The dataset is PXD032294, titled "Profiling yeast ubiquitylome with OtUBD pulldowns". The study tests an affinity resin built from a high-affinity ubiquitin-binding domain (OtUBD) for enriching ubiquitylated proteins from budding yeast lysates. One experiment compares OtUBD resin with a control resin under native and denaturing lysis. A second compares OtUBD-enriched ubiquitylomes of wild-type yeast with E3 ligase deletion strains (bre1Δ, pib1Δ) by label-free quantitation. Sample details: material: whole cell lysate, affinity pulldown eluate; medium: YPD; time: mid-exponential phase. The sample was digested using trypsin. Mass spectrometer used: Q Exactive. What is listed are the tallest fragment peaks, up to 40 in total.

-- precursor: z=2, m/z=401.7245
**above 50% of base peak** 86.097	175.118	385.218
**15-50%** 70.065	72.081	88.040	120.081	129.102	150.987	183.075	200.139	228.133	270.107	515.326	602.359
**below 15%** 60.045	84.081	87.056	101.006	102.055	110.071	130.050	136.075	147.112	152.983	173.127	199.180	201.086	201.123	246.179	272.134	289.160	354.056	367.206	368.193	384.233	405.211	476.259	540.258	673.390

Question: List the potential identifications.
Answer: (ac)-SASLINR (99%)

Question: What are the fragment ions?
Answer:
* 60.05 = S immonium
* 86.10 = L/I immonium
* 87.06 = N immonium
* 102.06 = a1
* 130.05 = b1
* 173.13 = SL-CO internal
* 175.12 = y1
* 183.08 = b2-H2O
* 200.14 = IN-CO internal
* 201.09 = b2
* 201.12 = SL internal
* 228.13 = IN internal
* 270.11 = b3-H2O
* 272.13 = y2-NH3
* 289.16 = y2
* 384.23 = y3-H2O
* 385.22 = y3-NH3
* 515.33 = y4
* 602.36 = y5
* 673.39 = y6

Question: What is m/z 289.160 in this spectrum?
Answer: m/z 289.160, ion y2, the last 2 residues (NR), charge 1+.

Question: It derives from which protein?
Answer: [PSI+] inducibility protein 3 (PIN3, Q06449), residues 2 to 8.

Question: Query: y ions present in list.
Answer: y1, y2, y4, y5 and y6.

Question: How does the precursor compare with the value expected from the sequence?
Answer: The mass error is 0.0 ppm, as the calculated m/z is 401.7245.